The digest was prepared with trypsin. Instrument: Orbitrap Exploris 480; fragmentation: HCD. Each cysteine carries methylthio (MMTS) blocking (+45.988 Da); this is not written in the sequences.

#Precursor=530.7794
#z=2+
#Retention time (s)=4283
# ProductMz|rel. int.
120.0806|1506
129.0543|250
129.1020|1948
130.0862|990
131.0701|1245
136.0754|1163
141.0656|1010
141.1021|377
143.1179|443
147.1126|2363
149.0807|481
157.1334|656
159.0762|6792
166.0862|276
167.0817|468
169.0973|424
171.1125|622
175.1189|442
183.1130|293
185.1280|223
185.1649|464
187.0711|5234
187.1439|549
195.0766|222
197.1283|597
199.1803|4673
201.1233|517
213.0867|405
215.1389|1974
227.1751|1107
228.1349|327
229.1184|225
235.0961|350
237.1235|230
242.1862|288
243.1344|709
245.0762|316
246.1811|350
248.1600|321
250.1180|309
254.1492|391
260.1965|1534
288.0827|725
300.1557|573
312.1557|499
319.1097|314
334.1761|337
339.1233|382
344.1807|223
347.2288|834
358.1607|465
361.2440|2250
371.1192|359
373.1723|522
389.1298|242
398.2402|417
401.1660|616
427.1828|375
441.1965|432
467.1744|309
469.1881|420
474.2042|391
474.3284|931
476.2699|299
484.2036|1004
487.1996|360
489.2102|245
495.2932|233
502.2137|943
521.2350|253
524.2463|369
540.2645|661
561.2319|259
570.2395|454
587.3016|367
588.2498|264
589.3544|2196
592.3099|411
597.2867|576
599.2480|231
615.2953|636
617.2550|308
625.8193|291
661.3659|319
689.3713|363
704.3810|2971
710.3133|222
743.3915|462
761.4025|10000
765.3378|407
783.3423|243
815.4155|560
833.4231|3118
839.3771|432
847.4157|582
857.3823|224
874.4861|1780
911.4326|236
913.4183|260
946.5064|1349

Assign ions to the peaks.
ion	m/z
y1-H2O	129.10
y1-NH3	130.09
internal LG-CO	143.12
y1	147.11
internal AL-CO	157.13
a2	159.08
internal LG	171.11
internal AL	185.13
b2	187.07
internal IT-CO	187.14
internal IT-H2O	197.13
internal DI-CO	201.12
internal IT	215.14
internal DI	229.12
y2-H2O	242.19
y2	260.20
internal GN(deam)D	288.08
b3	300.16
y6-NH3^2	344.18
y3	361.24
internal LGN(deam)D	401.17
y4	474.33
y5	589.35
y6	704.38
y7-H2O	743.39
y7	761.40
y8	874.49

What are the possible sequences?
  DALGN(deam)DITLK (confident)

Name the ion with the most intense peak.
Ion: y7. m/z: 761.4025. Corresponds to the last 7 residues (GNDITLK), charge 1+.

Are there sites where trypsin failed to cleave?
Missed cleavages: none.